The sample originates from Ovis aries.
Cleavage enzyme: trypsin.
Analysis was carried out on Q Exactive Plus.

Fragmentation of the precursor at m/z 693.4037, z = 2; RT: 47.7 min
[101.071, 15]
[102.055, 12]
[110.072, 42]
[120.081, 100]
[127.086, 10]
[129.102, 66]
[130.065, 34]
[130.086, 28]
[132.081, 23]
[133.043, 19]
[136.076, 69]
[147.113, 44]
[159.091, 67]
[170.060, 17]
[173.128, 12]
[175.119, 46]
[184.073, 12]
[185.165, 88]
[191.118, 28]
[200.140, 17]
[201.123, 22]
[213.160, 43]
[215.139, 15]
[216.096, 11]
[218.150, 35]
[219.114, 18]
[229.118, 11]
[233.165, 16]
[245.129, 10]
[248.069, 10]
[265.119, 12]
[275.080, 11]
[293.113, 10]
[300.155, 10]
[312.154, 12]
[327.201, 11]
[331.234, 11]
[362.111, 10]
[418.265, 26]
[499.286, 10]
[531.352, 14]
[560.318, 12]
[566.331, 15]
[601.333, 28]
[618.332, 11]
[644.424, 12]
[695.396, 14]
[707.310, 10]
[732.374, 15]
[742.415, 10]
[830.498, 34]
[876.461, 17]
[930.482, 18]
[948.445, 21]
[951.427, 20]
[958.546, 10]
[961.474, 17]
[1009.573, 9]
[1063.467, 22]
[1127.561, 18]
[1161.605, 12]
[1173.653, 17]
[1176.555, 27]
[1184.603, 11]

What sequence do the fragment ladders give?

For the precursor at m/z 693.4037 in charge state 2+, the neutral mass is 1384.793 Da.

Series: y; read from: C-terminus; start: water plus a proton (19.018):
y1 147.113: +128.095 = K
y2 218.150: +71.037 = A
y3 331.234: +113.084 = L/I
y4 418.265: +87.031 = S
y5 531.352: +113.087 = L/I
y6 644.424: +113.072 = L/I
y? 830.498: +186.074 = a gap (could be W, or A + D, or E + G, in either order)
y? 958.546: +128.048 = Q
y? 1173.653: +215.107 = a gap (could be K + S, or N + T, or Q + S, in either order)
Remainder from the last y ion to MH+: 212.15 = a gap (could be L/I + V, in either order)

b series, read from the N-terminus, beginning at a proton (1.007):
b2 213.160: +212.153 = a gap (could be L/I + V, in either order)
b3 327.201: +114.041 = N

Between the cleavages of b 327.201 and y 958.546, by the precursor mass: 101.06 = T

What the steps support is [212.153 Da]NTQ[186.074 Da]LLSLAK; they leave the rest open. L stands for leucine or isoleucine, which have the same mass.

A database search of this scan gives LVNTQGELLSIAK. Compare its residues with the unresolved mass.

212.153 Da is LV, whose residues add up to 212.152.
186.074 Da is GE, whose residues add up to 186.064.
Calculated mass 1384.793 Da; observed 1384.793 Da.

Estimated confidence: 99%
Labelled peaks: a2 = 185.17, y1-H2O = 129.10, y1 = 147.11, b2 = 213.16, y2 = 218.15, y8 = 830.50, y1-NH3 = 130.09, y4 = 418.27, y2-NH3 = 201.12, y2-H2O = 200.14, y11 = 1173.65, imm Q = 101.07, y5 = 531.35, imm E = 102.06, y6 = 644.42, b3 = 327.20, y3 = 331.23, y9 = 958.55, int(GEL) = 300.16